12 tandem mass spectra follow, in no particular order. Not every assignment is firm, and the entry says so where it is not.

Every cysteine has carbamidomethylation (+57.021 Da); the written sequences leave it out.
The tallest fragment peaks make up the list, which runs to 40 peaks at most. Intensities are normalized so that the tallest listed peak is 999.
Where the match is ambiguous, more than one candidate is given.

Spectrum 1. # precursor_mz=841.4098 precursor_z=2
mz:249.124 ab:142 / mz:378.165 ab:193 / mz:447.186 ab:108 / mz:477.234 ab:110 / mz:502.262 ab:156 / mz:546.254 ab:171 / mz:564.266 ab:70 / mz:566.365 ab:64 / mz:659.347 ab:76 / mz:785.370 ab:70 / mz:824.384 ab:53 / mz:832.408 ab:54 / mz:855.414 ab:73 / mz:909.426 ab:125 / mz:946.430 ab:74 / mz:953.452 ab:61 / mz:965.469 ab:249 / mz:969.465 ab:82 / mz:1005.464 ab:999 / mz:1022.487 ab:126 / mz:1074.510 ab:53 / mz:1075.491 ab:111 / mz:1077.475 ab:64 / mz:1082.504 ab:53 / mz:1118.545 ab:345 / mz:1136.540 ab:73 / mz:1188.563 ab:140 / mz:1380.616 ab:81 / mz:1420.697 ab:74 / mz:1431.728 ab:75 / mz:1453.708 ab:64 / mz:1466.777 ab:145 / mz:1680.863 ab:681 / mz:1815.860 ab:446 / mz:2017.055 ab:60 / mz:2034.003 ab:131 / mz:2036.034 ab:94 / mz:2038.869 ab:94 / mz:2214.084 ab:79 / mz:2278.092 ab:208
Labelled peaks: 502.262 = y4, 1005.464 = y9, 1118.545 = y10, 564.266 = b5, 447.186 = b4-18, 546.254 = b5-18, 659.347 = b6-18, 832.408 = parent-18^2+
Best hit: TDFTVLPGSFDPTER
Probability correct: 0.60
Not ruled out: n/a
Observed mass: 1680.805 Da

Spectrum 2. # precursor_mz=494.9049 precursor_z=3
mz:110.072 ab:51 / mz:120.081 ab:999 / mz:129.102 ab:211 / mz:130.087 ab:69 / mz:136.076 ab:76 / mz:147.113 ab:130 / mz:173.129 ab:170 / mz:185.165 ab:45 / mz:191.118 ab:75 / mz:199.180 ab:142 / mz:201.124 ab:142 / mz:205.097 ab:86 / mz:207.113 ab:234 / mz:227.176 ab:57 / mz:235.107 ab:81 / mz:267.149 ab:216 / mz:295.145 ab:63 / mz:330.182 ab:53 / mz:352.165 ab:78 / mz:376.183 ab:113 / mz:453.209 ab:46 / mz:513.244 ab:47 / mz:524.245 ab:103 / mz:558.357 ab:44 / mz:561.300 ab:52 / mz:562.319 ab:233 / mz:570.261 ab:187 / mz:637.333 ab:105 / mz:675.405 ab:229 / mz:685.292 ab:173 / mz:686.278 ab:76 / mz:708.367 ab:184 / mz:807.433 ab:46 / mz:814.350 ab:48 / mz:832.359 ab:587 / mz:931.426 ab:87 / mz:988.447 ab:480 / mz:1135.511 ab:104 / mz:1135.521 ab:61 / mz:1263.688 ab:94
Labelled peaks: 147.113 = y1, 376.183 = y4, 513.244 = y5, 570.261 = y6, 685.292 = y7, 832.359 = y8, 931.426 = y9, 988.447 = y10, 1135.521 = y11, 201.124 = b2, 129.102 = y1-18, 130.087 = y1-17, 814.350 = y8-18, 330.182 = b3-18, 173.129 = a2, 205.097 = int FG, 207.113 = int SF-28, 235.107 = int SF, 267.149 = int FF-28, 295.145 = int FF, 352.165 = int FFG, 110.072 = immonium H, 120.081 = immonium F
Best hit: LSFFGVFDGHGGDK
Probability correct: 0.99
Not ruled out: n/a
Observed mass: 1481.693 Da

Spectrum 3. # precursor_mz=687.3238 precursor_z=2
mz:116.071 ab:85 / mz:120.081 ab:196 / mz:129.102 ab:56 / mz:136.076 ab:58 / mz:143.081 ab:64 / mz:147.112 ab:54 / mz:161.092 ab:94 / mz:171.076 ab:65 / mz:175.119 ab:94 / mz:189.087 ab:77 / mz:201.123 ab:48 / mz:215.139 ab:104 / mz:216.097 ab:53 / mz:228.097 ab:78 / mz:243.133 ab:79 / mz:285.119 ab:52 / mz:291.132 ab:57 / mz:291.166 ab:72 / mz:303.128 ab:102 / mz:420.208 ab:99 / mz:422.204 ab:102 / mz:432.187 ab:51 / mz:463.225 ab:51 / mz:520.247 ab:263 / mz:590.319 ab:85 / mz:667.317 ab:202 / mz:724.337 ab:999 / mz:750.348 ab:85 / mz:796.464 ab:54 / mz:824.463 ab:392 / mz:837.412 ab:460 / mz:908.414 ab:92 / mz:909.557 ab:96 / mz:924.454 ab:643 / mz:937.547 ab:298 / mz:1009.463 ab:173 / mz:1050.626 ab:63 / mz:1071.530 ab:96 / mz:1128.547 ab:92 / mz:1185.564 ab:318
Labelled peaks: 175.119 = y1, 463.225 = y4, 520.247 = y5, 667.317 = y6, 724.337 = y7, 924.454 = y9, 1071.530 = y10, 1128.547 = y11, 1185.564 = y12, 189.087 = b2, 303.128 = b4, 171.076 = b2-18, 228.097 = b3-18, 285.119 = b4-18, 432.187 = b5-18, 161.092 = a2, 201.123 = int SL, 216.097 = int TGG, 120.081 = immonium F
Best hit: STGGFSLGFGSSNR
Probability correct: 0.99
Not ruled out: n/a
Observed mass: 1372.633 Da

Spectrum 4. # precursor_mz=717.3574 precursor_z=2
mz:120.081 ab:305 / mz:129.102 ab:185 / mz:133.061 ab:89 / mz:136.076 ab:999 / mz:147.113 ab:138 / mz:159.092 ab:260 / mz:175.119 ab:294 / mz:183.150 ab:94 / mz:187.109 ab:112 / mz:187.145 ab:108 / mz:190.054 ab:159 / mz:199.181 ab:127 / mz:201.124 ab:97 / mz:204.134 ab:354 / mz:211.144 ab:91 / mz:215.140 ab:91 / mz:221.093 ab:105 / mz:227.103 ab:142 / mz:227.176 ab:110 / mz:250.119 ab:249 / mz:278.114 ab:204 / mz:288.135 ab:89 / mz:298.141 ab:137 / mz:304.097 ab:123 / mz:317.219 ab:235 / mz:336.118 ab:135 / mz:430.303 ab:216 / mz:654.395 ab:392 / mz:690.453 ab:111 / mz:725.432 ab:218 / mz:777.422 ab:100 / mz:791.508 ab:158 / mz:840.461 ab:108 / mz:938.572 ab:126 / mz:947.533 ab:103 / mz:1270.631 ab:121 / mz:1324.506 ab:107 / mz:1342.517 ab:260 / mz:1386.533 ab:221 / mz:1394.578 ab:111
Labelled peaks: 147.113 = y1, 204.134 = y2, 317.219 = y3, 430.303 = y4, 690.453 = y6, 791.508 = y7, 938.572 = y8, 1270.631 = y11, 221.093 = b2, 336.118 = b3, 129.102 = y1-18, 187.109 = y2-17, 199.181 = int IL-28, 227.176 = int IL, 120.081 = immonium F, 136.076 = immonium Y
Best hit: YGDCFTFILLGK
Probability correct: 0.99
Not ruled out: n/a
Observed mass: 1432.700 Da

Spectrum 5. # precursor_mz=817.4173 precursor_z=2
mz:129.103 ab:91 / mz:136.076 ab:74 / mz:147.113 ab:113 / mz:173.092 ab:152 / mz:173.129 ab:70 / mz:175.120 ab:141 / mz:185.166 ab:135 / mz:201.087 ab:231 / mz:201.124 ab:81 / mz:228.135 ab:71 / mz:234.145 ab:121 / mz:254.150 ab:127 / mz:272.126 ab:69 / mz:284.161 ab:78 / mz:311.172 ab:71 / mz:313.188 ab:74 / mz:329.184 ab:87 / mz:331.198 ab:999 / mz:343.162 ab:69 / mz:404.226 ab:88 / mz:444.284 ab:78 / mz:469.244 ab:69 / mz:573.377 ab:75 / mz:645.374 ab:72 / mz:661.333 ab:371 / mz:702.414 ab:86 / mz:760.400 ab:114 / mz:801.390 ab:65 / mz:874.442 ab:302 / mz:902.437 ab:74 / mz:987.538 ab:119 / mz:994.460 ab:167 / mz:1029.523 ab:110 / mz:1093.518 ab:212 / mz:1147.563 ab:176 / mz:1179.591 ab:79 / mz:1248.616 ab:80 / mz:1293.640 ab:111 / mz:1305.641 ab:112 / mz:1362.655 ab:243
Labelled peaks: 147.113 = y1, 331.198 = y3, 994.460 = y9, 1093.518 = y10, 1293.640 = y12, 129.103 = y1-18, 313.188 = y3-18, 1029.523 = y10-64, 185.166 = a2, 272.126 = int SSP, 311.172 = int QSL-18, 329.184 = int QSL
Best hit: LVQSLVNLM(ox)DSSSPK
Probability correct: 0.80
Not ruled out: LVQSLVNLM(ox)DSSPSK 0.05
The peaks leave doubt about the order of one residue pair.
Observed mass: 1632.820 Da

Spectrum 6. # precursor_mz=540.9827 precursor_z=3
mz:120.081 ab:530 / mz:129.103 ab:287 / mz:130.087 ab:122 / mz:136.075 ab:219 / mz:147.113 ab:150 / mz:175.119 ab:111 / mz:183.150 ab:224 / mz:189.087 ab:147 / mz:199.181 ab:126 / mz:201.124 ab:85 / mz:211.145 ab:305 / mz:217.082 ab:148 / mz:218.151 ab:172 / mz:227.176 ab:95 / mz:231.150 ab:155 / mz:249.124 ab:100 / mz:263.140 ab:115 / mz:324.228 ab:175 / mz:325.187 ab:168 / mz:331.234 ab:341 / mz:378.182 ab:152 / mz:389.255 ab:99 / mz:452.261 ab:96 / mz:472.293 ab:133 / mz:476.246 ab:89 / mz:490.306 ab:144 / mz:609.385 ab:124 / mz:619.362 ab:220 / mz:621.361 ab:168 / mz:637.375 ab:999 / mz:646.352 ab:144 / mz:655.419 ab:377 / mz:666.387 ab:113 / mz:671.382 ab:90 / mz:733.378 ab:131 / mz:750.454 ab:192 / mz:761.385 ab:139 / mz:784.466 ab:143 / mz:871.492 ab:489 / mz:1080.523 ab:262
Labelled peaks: 147.113 = y1, 218.151 = y2, 331.234 = y3, 655.419 = y6, 784.466 = y7, 871.492 = y8, 389.255 = b3, 490.306 = b4, 637.375 = b5, 750.454 = b6, 129.103 = y1-18, 130.087 = y1-17, 201.124 = y2-17, 472.293 = b4-18, 619.362 = b5-18, 183.150 = int PI-28, 189.087 = int SE-28, 199.181 = int II-28, 211.145 = int PI, 217.082 = int SE, 227.176 = int II, 249.124 = int FT, 324.228 = int PII, 325.187 = int NPI, 120.081 = immonium F
Best hit: KLFTFISENPIIAK
Probability correct: 0.99
Not ruled out: n/a
Observed mass: 1619.926 Da

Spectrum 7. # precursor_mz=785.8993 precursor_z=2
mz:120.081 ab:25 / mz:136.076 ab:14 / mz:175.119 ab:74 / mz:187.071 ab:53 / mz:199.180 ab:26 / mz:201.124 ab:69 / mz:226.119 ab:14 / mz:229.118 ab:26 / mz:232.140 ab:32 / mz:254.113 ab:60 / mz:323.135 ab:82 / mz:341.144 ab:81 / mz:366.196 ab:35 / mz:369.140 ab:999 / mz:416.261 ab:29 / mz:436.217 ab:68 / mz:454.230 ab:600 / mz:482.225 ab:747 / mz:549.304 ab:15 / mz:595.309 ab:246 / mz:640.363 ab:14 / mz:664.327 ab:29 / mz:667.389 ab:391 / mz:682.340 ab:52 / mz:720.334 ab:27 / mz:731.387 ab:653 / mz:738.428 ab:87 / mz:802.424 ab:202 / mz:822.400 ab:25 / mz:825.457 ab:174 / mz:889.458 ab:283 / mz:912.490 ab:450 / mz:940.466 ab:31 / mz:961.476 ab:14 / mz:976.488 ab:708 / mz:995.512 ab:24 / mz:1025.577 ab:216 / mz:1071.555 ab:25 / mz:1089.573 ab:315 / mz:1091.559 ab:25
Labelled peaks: 175.119 = y1, 416.261 = y3, 731.387 = y6, 802.424 = y7, 889.458 = y8, 976.488 = y9, 1089.573 = y10, 254.113 = b3, 369.140 = b4, 482.225 = b5, 595.309 = b6, 682.340 = b7, 667.389 = y6-64, 738.428 = y7-64, 825.457 = y8-64, 912.490 = y9-64, 1025.577 = y10-64, 1071.555 = y10-18, 664.327 = b7-18, 822.400 = b9-18, 226.119 = a3, 341.144 = a4, 454.230 = a5, 187.071 = int AD, 201.124 = int LS, 229.118 = int DI
Best hit: (pyro)-QAADILSSAPAM(ox)QIR
Probability correct: 0.99
Not ruled out: n/a
Observed mass: 1569.784 Da

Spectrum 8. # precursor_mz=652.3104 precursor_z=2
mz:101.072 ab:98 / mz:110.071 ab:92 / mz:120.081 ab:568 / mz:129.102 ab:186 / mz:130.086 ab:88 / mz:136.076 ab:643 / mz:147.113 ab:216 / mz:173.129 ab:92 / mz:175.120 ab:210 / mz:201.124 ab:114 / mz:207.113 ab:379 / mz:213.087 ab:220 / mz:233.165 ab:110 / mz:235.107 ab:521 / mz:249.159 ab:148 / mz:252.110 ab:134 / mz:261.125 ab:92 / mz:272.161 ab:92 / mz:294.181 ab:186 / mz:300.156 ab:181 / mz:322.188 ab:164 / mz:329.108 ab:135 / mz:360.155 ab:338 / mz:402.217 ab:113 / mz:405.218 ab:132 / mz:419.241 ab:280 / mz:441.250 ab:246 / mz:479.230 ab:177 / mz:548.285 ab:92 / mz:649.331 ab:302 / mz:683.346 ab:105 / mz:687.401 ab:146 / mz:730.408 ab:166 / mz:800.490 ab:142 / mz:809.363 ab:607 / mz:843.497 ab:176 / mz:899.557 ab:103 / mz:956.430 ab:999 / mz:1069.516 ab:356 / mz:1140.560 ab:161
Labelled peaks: 175.120 = y1, 322.188 = y2, 419.241 = y3, 548.285 = y4, 649.331 = y5, 809.363 = y6, 956.430 = y7, 1069.516 = y8, 1140.560 = y9, 235.107 = b2, 402.217 = y3-17, 207.113 = a2, 120.081 = immonium F, 136.076 = immonium Y
Best hit: YAIFCTEPFR
Probability correct: 0.99
Not ruled out: n/a
Observed mass: 1302.606 Da

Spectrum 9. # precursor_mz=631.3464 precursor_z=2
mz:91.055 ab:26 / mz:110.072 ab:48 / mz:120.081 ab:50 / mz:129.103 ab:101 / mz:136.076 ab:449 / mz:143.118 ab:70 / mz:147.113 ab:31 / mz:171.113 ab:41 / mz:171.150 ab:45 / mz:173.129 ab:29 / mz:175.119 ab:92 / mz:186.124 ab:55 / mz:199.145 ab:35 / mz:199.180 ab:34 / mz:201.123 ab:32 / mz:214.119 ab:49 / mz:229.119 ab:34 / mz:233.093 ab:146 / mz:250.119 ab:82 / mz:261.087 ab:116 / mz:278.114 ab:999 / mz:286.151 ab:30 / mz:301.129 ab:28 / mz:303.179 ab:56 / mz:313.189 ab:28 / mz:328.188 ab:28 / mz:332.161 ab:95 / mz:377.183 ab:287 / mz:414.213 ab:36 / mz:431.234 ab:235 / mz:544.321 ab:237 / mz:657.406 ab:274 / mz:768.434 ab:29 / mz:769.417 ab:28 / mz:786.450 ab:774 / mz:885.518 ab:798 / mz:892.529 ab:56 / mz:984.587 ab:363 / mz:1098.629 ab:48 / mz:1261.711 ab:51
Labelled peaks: 175.119 = y1, 303.179 = y2, 431.234 = y3, 544.321 = y4, 657.406 = y5, 786.450 = y6, 885.518 = y7, 984.587 = y8, 1098.629 = y9, 278.114 = b2, 377.183 = b3, 286.151 = y2-17, 414.213 = y3-17, 768.434 = y6-18, 769.417 = y6-17, 261.087 = b2-17, 250.119 = a2, 171.150 = int VV-28, 186.124 = int NV-28, 199.145 = int VV, 201.123 = int VE-28, 214.119 = int NV, 229.119 = int VE, 313.189 = int NVV, 328.188 = int VVE, 136.076 = immonium Y
Best hit: YNVVEILQQR
Probability correct: 0.99
Not ruled out: n/a
Observed mass: 1260.678 Da

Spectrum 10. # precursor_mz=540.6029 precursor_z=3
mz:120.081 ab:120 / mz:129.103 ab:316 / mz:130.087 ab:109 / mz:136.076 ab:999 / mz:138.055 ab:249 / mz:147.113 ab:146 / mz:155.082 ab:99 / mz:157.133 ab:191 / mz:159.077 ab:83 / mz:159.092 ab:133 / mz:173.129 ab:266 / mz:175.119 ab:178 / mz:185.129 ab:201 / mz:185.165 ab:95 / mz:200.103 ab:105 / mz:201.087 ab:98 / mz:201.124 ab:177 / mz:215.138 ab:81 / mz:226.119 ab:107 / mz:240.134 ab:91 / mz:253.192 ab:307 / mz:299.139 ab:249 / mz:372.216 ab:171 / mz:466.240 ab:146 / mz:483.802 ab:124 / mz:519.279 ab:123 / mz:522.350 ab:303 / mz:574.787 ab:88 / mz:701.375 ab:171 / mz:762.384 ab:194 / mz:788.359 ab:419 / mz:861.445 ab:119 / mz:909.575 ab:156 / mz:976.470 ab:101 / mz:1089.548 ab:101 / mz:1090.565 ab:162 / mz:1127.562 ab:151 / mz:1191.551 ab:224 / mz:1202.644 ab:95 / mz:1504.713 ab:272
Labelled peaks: 175.119 = y1, 762.384 = y7, 861.445 = y8, 976.470 = y9, 1089.548 = y10, 1202.644 = y11, 701.375 = y13^2+, 155.082 = b2-64, 226.119 = b3-64, 519.279 = parent-64^3+
Best hit: AM(ox)AQLLDVGKEDSAR
Probability correct: 0.90
Not ruled out: n/a
Observed mass: 1618.787 Da

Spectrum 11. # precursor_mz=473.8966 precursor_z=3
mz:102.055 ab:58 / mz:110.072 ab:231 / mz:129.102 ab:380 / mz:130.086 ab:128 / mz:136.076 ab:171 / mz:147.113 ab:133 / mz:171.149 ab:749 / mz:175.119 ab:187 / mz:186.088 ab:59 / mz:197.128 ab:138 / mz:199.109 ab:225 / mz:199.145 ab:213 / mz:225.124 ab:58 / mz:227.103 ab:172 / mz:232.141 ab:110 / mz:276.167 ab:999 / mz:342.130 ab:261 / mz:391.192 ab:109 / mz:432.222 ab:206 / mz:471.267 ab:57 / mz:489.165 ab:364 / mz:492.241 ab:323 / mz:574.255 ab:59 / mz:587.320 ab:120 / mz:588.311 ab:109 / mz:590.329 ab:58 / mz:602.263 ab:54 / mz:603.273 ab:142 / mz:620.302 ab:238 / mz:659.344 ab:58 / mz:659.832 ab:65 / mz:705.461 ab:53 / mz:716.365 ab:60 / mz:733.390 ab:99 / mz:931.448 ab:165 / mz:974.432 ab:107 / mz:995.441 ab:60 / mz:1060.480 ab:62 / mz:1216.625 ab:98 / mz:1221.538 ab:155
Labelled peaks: 175.119 = y1, 276.167 = y2, 391.192 = y3, 492.241 = y4, 620.302 = y5, 733.390 = y6, 995.441 = y8, 1221.538 = y10, 199.145 = b2, 603.273 = y5-17, 716.365 = y6-17, 931.448 = y8-64, 602.263 = y10-18^2+, 171.149 = a2, 197.128 = int VP, 199.109 = int PE-28, 227.103 = int PE, 342.130 = int PED, 489.165 = int PEDM(ox), 102.055 = immonium E
Best hit: VVPEDM(ox)LQTDTR
Probability correct: 0.99
Not ruled out: n/a
Observed mass: 1418.668 Da

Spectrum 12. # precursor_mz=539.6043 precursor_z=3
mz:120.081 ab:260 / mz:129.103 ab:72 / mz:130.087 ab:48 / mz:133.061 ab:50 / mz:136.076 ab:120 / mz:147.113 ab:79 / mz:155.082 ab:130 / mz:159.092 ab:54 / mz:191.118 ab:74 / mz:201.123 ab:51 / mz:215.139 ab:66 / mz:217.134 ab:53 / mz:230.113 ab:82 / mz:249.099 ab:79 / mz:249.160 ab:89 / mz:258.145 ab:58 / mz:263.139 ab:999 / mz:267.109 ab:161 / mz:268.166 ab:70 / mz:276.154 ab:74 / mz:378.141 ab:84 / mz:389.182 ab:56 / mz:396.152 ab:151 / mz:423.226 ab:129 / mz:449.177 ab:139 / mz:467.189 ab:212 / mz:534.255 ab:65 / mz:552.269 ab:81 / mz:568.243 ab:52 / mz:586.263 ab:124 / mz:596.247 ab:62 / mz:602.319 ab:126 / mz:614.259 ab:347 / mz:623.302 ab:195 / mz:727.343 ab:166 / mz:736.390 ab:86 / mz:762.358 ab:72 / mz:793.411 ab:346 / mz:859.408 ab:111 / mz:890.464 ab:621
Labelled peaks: 147.113 = y1, 276.154 = y2, 423.226 = y3, 552.269 = y4, 623.302 = y5, 736.390 = y6, 793.411 = y7, 890.464 = y8, 267.109 = b2, 396.152 = b3, 467.189 = b4, 614.259 = b5, 727.343 = b6, 129.103 = y1-18, 130.087 = y1-17, 258.145 = y2-18, 534.255 = y4-18, 602.319 = y11-18^2+, 249.099 = b2-18, 378.141 = b3-18, 449.177 = b4-18, 596.247 = b5-18, 586.263 = a5, 155.082 = int PG, 268.166 = int LPG, 120.081 = immonium F
Best hit: EHEAFLPGLAEFEK
Probability correct: 0.99
Not ruled out: n/a
Observed mass: 1615.791 Da

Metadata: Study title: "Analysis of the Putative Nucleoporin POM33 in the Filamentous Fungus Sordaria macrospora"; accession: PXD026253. Sample from Sordaria macrospora. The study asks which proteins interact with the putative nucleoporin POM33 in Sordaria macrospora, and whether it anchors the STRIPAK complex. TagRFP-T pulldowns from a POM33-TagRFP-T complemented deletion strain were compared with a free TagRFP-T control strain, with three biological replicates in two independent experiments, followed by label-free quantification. Mycelium grown 3 d in liquid BMM; anti-TagRFP-T immunoprecipitation on Protein G Dynabeads; SDS-PAGE, lanes cut into 4 pieces, tryptic in-gel digestion, C18 StageTips; nanoLC C18 94 min gradient, Q Exactive HF, top10 HCD DDA; MaxQuant LFQ. Digested with trypsin. Measurements were performed with Q Exactive HF as the instrument. Fragment m/z values are singly charged equivalents where a charge could be assigned, and as recorded otherwise.